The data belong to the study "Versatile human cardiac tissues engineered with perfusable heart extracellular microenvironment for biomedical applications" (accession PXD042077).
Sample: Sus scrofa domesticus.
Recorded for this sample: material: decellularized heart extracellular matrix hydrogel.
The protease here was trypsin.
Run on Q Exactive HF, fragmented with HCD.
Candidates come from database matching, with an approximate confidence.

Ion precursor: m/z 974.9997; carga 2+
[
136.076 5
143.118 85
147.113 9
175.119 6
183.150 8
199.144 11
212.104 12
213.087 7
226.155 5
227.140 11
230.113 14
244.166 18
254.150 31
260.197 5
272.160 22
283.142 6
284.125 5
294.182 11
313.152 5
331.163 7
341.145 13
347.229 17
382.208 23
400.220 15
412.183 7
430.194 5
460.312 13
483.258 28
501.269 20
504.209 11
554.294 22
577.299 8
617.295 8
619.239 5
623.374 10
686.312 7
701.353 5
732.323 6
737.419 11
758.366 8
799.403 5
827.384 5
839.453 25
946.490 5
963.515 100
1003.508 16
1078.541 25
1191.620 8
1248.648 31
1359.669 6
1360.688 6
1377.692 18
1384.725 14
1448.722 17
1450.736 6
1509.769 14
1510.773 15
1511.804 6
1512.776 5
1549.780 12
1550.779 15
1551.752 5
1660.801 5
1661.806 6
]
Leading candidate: (cam)-ITQTAEGLDPENYLSIK (70%)
Precursor neutral mass: 1947.985 Da
Annotated peaks:
  963.515 y8
  143.118 a1
  254.150 b2-18
  1248.648 y11
  483.258 b4-18
  1078.541 y9
  382.208 b3-18
  554.294 b5-18
  272.160 b2
  501.269 b4
  244.166 a2
  1377.692 y12
  347.229 y3
  1448.722 y13
  1550.779 y14 13C
  400.220 b3
  230.113 internal TQ
  460.312 y4
  341.145 internal PEN
  1549.780 y14
  212.104 internal TQ-18
  504.209 internal PENY
  737.419 y6
  623.374 y5
  147.113 y1
  758.366 b7
  1191.620 y10
  617.295 internal PENYL
  213.087 internal DP
  331.163 internal TQT
  1661.806 y15-17 13C
  1359.669 y12-18
  701.353 b6
  1660.801 y15-17
  313.152 internal TQT-18
  136.076 Y immonium
  430.194 internal QTAE
  260.197 y2
  946.490 y8-17